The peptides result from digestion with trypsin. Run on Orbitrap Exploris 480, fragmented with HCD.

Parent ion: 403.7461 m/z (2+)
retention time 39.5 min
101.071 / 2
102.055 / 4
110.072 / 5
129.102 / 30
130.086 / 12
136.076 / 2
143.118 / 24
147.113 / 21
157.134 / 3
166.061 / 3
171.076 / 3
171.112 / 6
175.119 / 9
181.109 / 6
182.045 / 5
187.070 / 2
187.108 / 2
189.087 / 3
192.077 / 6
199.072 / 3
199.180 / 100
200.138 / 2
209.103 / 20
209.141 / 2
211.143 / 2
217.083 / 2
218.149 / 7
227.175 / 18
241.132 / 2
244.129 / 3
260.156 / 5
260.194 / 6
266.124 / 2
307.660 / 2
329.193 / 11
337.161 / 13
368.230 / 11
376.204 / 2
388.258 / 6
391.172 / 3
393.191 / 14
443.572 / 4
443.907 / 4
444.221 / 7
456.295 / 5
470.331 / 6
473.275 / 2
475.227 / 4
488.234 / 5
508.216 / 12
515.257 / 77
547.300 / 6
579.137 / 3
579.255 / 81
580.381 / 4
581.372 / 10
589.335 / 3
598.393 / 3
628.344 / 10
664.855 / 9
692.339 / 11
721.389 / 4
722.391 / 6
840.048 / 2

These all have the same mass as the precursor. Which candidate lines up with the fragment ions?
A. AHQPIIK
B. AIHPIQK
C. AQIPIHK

A, that is, AHQPIIK.

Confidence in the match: high
Assigned peaks: 101.071 immonium Q, 110.072 immonium H, 129.102 y1-H2O, 130.086 y1-NH3, 147.113 y1, 181.109 a2, 209.103 b2, 260.194 y2, 337.161 b3, 368.230 y6²⁺, 470.331 y4, 547.300 b5, 581.372 y5-NH3, 598.393 y5